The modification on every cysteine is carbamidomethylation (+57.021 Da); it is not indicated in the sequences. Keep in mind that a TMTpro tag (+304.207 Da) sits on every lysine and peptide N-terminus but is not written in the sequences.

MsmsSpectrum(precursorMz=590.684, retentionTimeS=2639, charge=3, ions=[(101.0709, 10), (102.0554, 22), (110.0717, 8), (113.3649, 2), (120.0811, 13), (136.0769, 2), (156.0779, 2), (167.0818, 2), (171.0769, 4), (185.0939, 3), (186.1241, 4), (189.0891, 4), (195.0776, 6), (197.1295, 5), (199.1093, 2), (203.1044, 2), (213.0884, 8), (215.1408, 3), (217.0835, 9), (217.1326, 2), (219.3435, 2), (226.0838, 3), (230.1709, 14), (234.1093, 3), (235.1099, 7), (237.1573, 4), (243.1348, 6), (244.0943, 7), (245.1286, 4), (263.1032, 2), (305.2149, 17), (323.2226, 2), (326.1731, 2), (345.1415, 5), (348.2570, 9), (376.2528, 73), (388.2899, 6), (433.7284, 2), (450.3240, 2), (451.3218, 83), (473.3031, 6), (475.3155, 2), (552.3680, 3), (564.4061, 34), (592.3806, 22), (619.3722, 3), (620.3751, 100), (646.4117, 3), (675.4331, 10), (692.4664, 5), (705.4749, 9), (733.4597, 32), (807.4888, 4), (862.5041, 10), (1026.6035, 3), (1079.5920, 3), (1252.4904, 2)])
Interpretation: APFLETDQLK (99%)
Mods: only the fixed ones | Elemental formula: C69[13C]14H134N14[15N]4O23 | Calculated monoisotopic mass: 1769.0220 Da | Matched intensity: 80% | From protein: CD166 antigen (Alcam, Q61490) | Protein positions: 143-152 | Organism: Mus musculus | Residues whose order the peaks leave open: none
Assignments:
451.3218	y1
564.4061	y2
692.4664	y3
807.4888	y4
376.2528	b1
473.3031	b2
620.3751	b3
733.4597	b4
862.5041	b5
675.4331	y3-NH3
348.2570	a1
592.3806	a3
189.0891	int. TD-CO
215.1408	int. LE-CO
217.0835	int. TD
217.1326	int. PF-CO
243.1348	int. LE
244.0943	int. DQ
245.1286	int. PF
345.1415	int. TDQ
101.0709	imm Q
102.0554	imm E
120.0811	imm F
305.2149	intact tag

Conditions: The sample was obtained from Mus musculus. The sample: material: medial prefrontal cortex. Enzymatic digestion was performed using trypsin. Data acquired on Orbitrap Fusion Lumos.